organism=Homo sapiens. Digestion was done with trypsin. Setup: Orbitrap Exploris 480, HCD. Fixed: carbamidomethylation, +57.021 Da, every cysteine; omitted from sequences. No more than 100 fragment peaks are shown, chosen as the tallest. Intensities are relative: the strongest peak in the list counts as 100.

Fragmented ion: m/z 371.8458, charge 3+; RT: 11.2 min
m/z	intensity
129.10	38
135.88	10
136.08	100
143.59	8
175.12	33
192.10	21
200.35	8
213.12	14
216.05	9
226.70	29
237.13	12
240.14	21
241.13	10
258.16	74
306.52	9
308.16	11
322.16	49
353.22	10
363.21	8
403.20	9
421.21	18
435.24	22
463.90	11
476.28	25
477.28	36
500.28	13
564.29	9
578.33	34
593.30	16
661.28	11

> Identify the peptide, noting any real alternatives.
KEYEEIM[Oxidation]R
Reliability: almost certain, 99%

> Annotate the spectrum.
175.12,y1
322.16,y2
435.24,y3
564.29,y4
421.21,b3
258.16,y2-CH4SO
500.28,y4-CH4SO
240.14,b2-H2O
403.20,b3-H2O
661.28,b5-H2O
136.08,imm Y

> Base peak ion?
The ion imm Y accounts for m/z 136.08: the immonium ion of tyrosine.

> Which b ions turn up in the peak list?
b3.

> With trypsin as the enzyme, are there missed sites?
1, on the C-terminal side of K1.

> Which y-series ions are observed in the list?
y1, y2, y3 and y4.